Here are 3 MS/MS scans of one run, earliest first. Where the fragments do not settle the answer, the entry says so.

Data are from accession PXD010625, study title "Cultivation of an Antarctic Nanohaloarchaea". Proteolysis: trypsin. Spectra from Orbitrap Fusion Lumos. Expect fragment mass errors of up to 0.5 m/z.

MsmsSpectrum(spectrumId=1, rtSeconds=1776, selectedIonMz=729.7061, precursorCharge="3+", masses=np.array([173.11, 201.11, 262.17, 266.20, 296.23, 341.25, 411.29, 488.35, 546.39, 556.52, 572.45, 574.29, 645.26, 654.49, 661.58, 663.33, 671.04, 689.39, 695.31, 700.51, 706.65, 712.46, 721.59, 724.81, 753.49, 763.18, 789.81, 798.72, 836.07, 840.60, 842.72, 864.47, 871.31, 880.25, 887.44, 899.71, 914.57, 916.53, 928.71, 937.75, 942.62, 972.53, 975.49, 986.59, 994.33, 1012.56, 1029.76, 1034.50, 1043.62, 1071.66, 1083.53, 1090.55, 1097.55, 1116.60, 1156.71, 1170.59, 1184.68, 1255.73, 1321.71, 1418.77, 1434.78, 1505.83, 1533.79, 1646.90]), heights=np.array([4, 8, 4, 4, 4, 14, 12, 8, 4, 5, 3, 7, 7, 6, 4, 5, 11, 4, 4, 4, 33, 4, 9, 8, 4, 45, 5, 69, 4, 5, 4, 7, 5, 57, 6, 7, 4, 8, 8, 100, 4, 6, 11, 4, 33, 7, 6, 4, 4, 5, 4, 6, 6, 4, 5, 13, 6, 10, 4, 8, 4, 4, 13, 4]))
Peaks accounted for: 173.11 -> a2, 201.11 -> b2, 296.23 -> b3-H2O, 341.25 -> y2, 411.29 -> b4-H2O, 556.52 -> y9^2+, 574.29 -> b5-H2O, 645.26 -> b6-H2O, 654.49 -> y5, 663.33 -> b6, 671.04 -> y11^2+, 706.65 -> y12^2+, 753.49 -> y6, 763.18 -> y13^2+, 798.72 -> y14^2+, 840.60 -> y7, 880.25 -> y15^2+, 928.71 -> y16-H2O^2+, 937.75 -> y16^2+, 994.33 -> y17^2+, 1029.76 -> y18^2+, 1434.78 -> b13, 1533.79 -> b14
Leading candidate: EAIDYALANDRDSVTLVH[Carbamidomethyl]K
Est. probability: 0.70

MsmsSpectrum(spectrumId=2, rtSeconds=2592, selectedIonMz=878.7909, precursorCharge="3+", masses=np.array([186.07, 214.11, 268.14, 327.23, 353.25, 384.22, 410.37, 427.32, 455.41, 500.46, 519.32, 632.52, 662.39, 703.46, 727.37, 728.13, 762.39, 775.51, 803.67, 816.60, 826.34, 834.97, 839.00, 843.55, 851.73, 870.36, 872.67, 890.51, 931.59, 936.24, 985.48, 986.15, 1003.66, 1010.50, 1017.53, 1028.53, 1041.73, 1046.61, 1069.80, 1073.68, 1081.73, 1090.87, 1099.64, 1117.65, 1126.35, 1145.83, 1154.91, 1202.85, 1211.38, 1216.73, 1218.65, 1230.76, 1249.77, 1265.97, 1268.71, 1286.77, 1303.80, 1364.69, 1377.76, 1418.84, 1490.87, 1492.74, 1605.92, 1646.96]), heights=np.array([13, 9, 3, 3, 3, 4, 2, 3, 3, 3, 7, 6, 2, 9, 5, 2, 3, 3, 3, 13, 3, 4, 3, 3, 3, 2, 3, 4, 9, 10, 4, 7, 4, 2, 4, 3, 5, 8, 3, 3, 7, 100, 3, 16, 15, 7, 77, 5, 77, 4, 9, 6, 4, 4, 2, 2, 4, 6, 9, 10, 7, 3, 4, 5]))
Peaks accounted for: 186.07 -> a2, 214.11 -> b2, 327.23 -> b3, 384.22 -> b4, 427.32 -> a5, 455.41 -> b5, 519.32 -> y5, 632.52 -> y6, 703.46 -> y7, 816.60 -> y8, 843.55 -> b17-H2O^2+, 931.59 -> y9, 936.24 -> y18^2+, 985.48 -> y19^2+, 1028.53 -> y10-H2O, 1046.61 -> y10, 1073.68 -> a11, 1081.73 -> y21-H2O^2+, 1090.87 -> y21^2+, 1099.64 -> y11-H2O, 1117.65 -> y11, 1126.35 -> y22^2+, 1154.91 -> y23^2+, 1211.38 -> y24^2+, 1216.73 -> b12, 1218.65 -> y12, 1230.76 -> b25^2+, 1303.80 -> b13, 1418.84 -> y14, 1646.96 -> y16
Leading candidate: NVLGAPIVSDLDSLTADDLAIGTVSR with a sodium ion in place of a proton (+21.982 Da); the site is not settled
Est. probability: 0.90

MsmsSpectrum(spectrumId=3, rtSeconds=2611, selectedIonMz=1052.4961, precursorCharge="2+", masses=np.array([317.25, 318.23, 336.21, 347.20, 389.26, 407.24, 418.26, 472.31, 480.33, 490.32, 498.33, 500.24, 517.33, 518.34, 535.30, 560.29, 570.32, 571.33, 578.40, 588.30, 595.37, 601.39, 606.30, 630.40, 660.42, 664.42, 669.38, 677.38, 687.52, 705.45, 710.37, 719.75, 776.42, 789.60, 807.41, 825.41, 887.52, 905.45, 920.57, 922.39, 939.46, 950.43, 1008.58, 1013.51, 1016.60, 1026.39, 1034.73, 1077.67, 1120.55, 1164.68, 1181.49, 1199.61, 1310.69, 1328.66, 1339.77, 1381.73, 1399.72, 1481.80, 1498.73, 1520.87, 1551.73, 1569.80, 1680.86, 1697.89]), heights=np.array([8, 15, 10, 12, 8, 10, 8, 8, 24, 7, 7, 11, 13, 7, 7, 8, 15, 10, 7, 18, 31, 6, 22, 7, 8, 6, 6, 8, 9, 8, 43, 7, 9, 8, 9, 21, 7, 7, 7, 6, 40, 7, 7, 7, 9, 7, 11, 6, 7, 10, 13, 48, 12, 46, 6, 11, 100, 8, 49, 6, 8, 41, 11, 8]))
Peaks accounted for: 317.25 -> y3, 318.23 -> b3-H2O, 336.21 -> b3, 389.26 -> b4-H2O, 407.24 -> b4, 480.33 -> y4, 517.33 -> b5-H2O, 535.30 -> b5, 588.30 -> b6-H2O, 595.37 -> y5, 606.30 -> b6, 677.38 -> a7, 687.52 -> b7-H2O, 705.45 -> b7, 710.37 -> y6, 776.42 -> b8, 807.41 -> y7-H2O, 825.41 -> y7, 887.52 -> b9-H2O, 905.45 -> b9, 922.39 -> y8-NH3, 939.46 -> y8, 1199.61 -> y10, 1310.69 -> y11-H2O, 1328.66 -> y11, 1381.73 -> y12-H2O, 1399.72 -> y12, 1481.80 -> y13-NH3 or a14, 1498.73 -> y13, 1551.73 -> y14-H2O, 1569.80 -> y14, 1680.86 -> y15-NH3, 1697.89 -> y15
Leading candidate: STFAQAVAEFLNDN[Deamidated]DYAVK
Est. probability: 0.98
Calculated mass: 2102.9797 Da; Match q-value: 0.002